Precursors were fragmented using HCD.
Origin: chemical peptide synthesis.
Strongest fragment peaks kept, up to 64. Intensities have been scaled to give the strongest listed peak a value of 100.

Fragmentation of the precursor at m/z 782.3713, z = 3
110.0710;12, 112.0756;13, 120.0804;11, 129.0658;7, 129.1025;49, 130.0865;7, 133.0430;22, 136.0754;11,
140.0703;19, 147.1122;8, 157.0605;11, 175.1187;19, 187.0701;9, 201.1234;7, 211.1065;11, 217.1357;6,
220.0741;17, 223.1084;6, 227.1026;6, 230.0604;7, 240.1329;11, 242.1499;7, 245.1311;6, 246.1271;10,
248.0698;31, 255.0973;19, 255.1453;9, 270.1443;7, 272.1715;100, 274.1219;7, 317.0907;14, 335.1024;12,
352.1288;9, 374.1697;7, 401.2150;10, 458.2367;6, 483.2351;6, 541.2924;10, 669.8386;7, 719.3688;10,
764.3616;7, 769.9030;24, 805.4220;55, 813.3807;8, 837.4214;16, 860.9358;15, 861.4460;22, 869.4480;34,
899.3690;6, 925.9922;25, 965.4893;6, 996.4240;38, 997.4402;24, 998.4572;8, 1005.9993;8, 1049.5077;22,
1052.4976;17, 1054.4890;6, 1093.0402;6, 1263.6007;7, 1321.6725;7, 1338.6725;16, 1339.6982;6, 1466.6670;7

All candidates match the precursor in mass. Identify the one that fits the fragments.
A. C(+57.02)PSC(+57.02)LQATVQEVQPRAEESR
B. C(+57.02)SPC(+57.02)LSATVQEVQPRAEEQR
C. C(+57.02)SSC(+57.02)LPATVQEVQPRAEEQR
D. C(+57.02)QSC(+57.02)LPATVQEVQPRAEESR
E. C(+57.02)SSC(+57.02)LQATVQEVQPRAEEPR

Candidate E. b and y ions matched: 2 for A, 4 for B, 8 for C, 2 for D and 16 for E.

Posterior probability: 99%
Identified fragments:
- 272.17: y2
- 805.42: y14²⁺
- 869.45: y15²⁺
- 248.07: b2
- 925.99: y16²⁺
- 769.90: y13²⁺
- 1049.51: y18²⁺
- 133.04: a1
- 175.12: y1
- 220.07: a2
- 1338.67: y11
- 837.42: y7-NH3
- 860.94: y15-NH3²⁺
- 317.09: b3-H2O
- 335.10: b3
- 541.29: y9²⁺
- 719.37: y12²⁺
- 401.22: y3
- 246.13: int C(+57.02)L-CO
- 255.15: y2-NH3
- 1006.00: y17²⁺
- 242.15: int LQ
- 669.84: y11²⁺
- 201.12: int TV
- 274.12: int C(+57.02)L
- 230.06: b2-H2O
- 1321.67: y11-NH3
- 483.24: y8-NH3²⁺
- 965.49: y8-NH3
- 227.10: int EP
- 1093.04: y19²⁺